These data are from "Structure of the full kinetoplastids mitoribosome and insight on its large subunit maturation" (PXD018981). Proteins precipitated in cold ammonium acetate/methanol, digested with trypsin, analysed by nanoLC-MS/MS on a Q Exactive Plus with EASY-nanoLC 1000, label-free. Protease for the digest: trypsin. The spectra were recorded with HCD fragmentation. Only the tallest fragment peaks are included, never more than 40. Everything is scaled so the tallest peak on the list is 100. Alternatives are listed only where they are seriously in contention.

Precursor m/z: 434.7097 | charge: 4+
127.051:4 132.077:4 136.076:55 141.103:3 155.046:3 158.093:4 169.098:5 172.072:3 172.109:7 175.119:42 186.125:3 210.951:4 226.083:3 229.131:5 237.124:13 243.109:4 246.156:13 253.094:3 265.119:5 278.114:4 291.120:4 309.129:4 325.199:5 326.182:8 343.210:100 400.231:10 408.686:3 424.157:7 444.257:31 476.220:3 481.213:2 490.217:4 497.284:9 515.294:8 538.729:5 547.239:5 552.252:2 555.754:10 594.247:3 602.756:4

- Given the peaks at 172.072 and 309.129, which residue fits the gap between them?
  The spacing comes out at 137.057. That corresponds to histidine (H), residue mass 137.059.

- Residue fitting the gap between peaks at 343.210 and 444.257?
  The gap is 101.047, which matches threonine (T), residue mass 101.048.

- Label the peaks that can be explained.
  175.119  y1 +R
246.156  y2 +A
343.210  y3 +P
172.109  y3²⁺
444.257  y4 +T
515.294  y5 +A
172.072  b2 +GN
309.129  b3 +H
424.157  b4 +D
552.252  b5 +K
408.686  b7²⁺ +YT
490.217  b8²⁺ +Y
547.239  b9²⁺ +N
158.093  y1-NH3
229.131  y2-NH3
325.199  y3-H2O
326.182  y3-NH3
497.284  y5-H2O
155.046  b2-NH3
291.120  b3-H2O
481.213  b8-H2O²⁺
538.729  b9-NH3²⁺
602.756  b10-NH3²⁺
141.103  int. PA-CO
169.098  int. PA
237.124  int. YT-CO
243.109  int. NQ
253.094  int. HD
265.119  int. YT
278.114  int. YN
136.076  imm. Y

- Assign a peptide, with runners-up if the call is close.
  {"GNHDKYTYNQATPAR": "secure, 99%"}

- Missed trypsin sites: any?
  The enzyme failed to cut after K5, giving a count of 1.

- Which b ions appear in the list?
  b2, b3, b4, b5, b7, b8 and b9.